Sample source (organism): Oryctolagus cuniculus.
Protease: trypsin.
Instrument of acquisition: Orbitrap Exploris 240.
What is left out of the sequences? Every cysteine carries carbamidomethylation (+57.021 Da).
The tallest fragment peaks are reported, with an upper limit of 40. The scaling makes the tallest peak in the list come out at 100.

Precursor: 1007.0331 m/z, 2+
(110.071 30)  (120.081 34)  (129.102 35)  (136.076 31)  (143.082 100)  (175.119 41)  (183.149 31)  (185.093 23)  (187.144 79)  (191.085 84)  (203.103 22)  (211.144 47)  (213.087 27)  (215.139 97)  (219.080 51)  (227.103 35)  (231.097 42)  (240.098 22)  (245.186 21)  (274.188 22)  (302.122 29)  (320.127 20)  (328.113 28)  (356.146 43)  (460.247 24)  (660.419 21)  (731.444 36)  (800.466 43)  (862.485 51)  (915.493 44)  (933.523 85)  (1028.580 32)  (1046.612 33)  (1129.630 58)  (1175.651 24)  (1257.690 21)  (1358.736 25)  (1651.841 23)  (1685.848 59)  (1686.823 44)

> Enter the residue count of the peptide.
Length: 18 residues.

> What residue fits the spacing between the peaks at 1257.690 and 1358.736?
That is a gap of 101.046, so it matches threonine (T) (residue mass 101.048).

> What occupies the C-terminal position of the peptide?
Arginine (R)

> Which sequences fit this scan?
TLLPDDTQTLDNLLGEVR (0.99)

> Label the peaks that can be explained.
175.119 = y1, 274.188 = y2, 460.247 = y4, 800.466 = y7, 915.493 = y8, 1028.580 = y9, 1129.630 = y10, 1257.690 = y11, 1358.736 = y12, 1685.848 = y15, 215.139 = b2, 187.144 = a2, 328.113 = int PDD

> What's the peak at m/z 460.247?
Ion y4 is the peak at m/z 460.247: the last 4 residues (GEVR), charge 1+.

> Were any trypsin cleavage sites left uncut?
No missed cleavages.

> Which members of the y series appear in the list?
y1, y2, y4, y7, y8, y9, y10, y11, y12 and y15.

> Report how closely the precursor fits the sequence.
The calculated m/z comes out at 1007.0286, for an error of +4.5 ppm.